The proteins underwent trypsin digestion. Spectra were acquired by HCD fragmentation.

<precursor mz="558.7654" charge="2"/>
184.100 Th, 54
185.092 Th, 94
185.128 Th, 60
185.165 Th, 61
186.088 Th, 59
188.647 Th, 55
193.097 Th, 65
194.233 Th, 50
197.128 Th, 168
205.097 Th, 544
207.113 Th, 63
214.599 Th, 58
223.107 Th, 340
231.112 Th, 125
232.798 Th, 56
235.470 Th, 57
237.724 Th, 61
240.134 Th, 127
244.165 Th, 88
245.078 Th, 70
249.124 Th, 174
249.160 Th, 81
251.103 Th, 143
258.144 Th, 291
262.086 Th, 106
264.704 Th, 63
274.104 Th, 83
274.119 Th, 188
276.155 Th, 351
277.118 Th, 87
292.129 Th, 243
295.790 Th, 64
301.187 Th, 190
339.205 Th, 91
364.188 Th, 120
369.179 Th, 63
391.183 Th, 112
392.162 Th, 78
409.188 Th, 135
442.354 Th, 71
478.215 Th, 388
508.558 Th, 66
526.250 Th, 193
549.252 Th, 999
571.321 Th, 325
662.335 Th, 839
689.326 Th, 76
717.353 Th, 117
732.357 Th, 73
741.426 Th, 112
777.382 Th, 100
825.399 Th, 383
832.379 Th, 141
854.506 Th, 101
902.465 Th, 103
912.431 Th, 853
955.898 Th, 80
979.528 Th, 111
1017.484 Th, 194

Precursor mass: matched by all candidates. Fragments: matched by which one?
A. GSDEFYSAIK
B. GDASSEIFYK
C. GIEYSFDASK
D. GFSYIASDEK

D. Tally of matched b and y ions: 0 for A, 0 for B, 1 for C and 9 for D.

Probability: 99%
Annotation: internal-IA at 185.128 | b2 at 205.097 | internal-SY-CO at 223.107 | internal-DE at 245.078 | internal-SY at 251.103 | y2-H2O at 258.144 | internal-ASD at 274.104 | b3-H2O at 274.119 | y2 at 276.155 | b3 at 292.129 | internal-SYI at 364.188 | y3 at 391.183 | y4 at 478.215 | y5 at 549.252 | y6 at 662.335 | y7 at 825.399 | y8 at 912.431